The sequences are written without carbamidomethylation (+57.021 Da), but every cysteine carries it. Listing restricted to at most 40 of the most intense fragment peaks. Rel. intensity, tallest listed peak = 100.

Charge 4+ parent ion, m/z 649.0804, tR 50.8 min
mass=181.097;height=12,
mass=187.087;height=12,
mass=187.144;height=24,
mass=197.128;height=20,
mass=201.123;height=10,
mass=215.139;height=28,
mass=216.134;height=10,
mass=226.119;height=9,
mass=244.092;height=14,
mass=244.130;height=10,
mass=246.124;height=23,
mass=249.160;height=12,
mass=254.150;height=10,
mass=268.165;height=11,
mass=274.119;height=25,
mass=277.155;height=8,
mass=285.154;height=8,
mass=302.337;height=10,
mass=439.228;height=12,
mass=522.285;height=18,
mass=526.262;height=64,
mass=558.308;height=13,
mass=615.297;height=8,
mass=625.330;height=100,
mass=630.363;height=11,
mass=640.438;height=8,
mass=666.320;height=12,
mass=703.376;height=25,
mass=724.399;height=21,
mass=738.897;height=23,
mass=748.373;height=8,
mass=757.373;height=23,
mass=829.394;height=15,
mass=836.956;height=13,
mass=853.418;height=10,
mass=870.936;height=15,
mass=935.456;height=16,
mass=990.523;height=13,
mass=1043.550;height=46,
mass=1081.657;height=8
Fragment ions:
- 625.330: y5
- 526.262: y4
- 757.373: b13^2+
- 724.399: y6
- 935.456: b16^2+
- 829.394: b7
- 870.936: b15^2+
- 244.092: int. NE
- 187.087: b3^2+
- 439.228: y3
- 244.130: b2
- 216.134: a2
- 226.119: b2-H2O
- 748.373: b13-H2O^2+
- 615.297: b5
ID: DKEIEDVKAQVEEINEVVSTYR (0.90)
Modified residues: none
Error: +0.2 ppm
Intensity explained: 46%
Bonds covered: 10 of 21
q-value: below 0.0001
From protein: Protein 21.1 (QR46_0232, A0A132P0C5)
Position in protein: 443-464
Organism: Giardia duodenalis
Measured neutral mass: 2592.292 Da

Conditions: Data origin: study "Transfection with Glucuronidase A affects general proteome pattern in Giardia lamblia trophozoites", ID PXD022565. This one is from Giardia duodenalis assemblage B. Sample conditions: strain: WBC6; material: trophozoites; genotype: wild type (untransfected); medium: modified TYI-S-33. The sample was digested using trypsin. The spectra come from Q Exactive HF, and fragmentation was by HCD.